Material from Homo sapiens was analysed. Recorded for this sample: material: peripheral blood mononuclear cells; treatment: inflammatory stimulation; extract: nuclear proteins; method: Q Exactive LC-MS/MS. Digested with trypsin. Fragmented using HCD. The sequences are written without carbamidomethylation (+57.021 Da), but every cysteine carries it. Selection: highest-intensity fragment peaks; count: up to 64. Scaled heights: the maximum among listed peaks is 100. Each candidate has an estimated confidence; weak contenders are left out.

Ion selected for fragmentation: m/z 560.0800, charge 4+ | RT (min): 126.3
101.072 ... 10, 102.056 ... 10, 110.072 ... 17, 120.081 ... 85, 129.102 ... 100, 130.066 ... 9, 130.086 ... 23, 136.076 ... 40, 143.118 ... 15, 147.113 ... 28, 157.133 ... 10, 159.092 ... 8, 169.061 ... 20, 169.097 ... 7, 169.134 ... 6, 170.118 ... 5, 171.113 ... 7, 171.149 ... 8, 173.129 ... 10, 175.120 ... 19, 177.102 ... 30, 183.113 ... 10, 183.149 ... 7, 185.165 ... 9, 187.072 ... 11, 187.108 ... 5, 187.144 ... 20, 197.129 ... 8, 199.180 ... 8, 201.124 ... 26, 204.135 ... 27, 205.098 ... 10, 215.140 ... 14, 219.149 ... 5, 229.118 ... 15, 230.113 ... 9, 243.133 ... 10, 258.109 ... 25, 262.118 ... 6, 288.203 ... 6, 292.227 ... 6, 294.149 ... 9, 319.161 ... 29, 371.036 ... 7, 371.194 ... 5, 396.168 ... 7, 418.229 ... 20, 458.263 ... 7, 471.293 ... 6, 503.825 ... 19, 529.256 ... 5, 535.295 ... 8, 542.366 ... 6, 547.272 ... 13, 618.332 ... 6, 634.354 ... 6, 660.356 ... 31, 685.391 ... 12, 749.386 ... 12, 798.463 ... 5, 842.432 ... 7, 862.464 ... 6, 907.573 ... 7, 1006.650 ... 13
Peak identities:
ion	m/z
y_1	147.113
y_2	204.135
y_3	319.161
y_4	418.229
y_5	547.272
y_6	660.356
b_8	907.573
b_9	1006.650
b_9++	503.825
y_1-H2O	129.102
y_1-NH3	130.086
y_2-NH3	187.108
immonium E	102.056
ID: IKDRLPLAVVGSNTIIEVN(+0.98)GK
How sure: 90%
Also possible: none in contention
Modified residues: deamidation on N19 | Molecular formula: C99H173N27O31 | Monoisotopic mass: 2236.2791 Da | Precursor error: +5.3 ppm | Intensity explained: 34% | Cleavages seen: 8 of 20 | From protein: Septin-7 (SEPTIN7, Q16181) | Taxon: Homo sapiens | Residues the ladder does not order: I1-A8, V10-I15